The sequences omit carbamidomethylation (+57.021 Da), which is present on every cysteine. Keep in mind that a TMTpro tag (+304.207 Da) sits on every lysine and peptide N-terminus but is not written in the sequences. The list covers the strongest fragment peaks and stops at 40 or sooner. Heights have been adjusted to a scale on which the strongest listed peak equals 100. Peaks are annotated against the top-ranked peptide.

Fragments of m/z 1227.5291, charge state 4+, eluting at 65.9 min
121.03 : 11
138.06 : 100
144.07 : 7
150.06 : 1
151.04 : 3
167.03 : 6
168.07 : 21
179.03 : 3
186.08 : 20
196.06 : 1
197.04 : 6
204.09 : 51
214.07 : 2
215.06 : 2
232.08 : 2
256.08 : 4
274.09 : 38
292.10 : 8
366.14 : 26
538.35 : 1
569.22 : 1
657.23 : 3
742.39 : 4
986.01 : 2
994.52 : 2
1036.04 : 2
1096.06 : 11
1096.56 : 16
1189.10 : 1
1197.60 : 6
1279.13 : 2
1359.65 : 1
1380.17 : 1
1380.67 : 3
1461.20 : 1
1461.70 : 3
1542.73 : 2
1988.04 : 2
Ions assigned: -
Proposed peptide: not identified

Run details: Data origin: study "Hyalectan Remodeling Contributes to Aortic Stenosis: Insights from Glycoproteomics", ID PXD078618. Sample origin: Homo sapiens. Sample details: material: aortic valve leaflet; extract: guanidine HCl extract, glycopeptide enriched (HILIC-Z); multiplexed groups: control valve, noncalcified and calcified regions of diseased valve, pooled reference. For digestion, trypsin was used. The instrument in this experiment was Orbitrap Ascend; ions were fragmented by HCD.